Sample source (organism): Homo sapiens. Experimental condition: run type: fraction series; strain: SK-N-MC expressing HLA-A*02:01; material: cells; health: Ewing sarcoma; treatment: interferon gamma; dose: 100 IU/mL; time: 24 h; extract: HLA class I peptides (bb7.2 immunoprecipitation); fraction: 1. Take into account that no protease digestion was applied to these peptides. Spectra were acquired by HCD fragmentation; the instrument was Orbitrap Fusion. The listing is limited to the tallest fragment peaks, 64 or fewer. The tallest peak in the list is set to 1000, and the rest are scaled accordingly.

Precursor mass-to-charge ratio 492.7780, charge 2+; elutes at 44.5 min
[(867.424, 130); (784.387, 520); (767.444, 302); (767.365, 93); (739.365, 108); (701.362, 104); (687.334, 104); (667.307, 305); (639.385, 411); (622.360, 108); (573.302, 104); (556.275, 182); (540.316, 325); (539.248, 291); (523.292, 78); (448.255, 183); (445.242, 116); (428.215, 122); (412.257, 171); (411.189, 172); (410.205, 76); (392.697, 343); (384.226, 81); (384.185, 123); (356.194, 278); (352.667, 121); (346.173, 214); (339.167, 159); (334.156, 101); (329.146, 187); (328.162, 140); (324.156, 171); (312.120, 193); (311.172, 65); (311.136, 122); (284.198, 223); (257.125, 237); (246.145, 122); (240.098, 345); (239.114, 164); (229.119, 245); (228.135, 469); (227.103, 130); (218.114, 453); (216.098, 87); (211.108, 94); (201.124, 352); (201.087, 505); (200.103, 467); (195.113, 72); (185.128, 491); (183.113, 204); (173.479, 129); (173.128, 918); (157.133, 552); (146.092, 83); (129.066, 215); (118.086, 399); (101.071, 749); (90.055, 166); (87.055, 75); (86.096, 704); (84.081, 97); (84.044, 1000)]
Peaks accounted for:
  84.044 Q-NH3 immonium
  86.096 L/I immonium
  90.055 y1
  101.071 Q immonium
  157.133 a2
  185.128 b2
  200.103 y2-H2O
  201.087 y2-NH3
  218.114 y2
  284.198 b3
  328.162 y3-H2O
  329.146 y3-NH3
  346.173 y3
  356.194 int. VQQ
  412.257 b4
  428.215 y4-NH3
  445.242 y4
  523.292 b5-NH3
  540.316 b5
  556.275 y5-NH3
  573.302 y5
  622.360 b6-NH3
  639.385 b6
  701.362 y6
  767.444 b7
Sequences that fit:
1. ALVQQVQQA [confident, 99%]
Molecular formula: C42H73N13O14
Calculated monoisotopic mass: 983.5400 Da
Precursor mass error: +1.5 ppm
Intensity explained: 51%
Bond coverage: 7 of 8
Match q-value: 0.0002
Observed mass: 983.541 Da
Stretches of unproven order: A1-L2
Further peaks fit a co-eluting peptide: SLPPESQQV, 2+, precursor 492.75. Ions: y1 118.086, b2 201.124, y2 246.145, y6 687.334, b7 739.365, y7 784.387, b8 867.424